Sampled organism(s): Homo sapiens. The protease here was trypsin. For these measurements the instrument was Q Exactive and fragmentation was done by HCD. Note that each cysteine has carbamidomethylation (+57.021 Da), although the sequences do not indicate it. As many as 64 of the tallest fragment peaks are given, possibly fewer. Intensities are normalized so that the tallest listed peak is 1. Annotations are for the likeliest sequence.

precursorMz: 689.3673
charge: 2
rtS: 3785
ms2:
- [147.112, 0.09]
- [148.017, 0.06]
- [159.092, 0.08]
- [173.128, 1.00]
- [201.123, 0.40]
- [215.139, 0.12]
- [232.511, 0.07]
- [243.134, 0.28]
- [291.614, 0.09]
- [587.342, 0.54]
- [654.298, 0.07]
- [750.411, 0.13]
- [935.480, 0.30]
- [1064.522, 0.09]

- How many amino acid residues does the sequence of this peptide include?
  The peptide is 12 residues long.

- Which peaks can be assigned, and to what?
  y1: 147.112
a2: 173.128
b2: 201.123
int. TL: 215.139
int. LE: 243.134
y5: 587.342
y6: 750.411
y8: 935.480
y9: 1064.522

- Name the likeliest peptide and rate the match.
  SILEANYPETLK [confident, 99%]

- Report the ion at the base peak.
  m/z 173.128 is assigned as a2, that is, the first 2 residues (SI), charge 1+, minus CO.

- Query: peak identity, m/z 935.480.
  m/z 935.480 is labelled y8, which refers to the last 8 residues (ANYPETLK), charge 1+.

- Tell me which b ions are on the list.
  b2.

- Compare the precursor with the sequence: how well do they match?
  The calculated m/z equals 689.3666; accordingly, the error equals +0.9 ppm.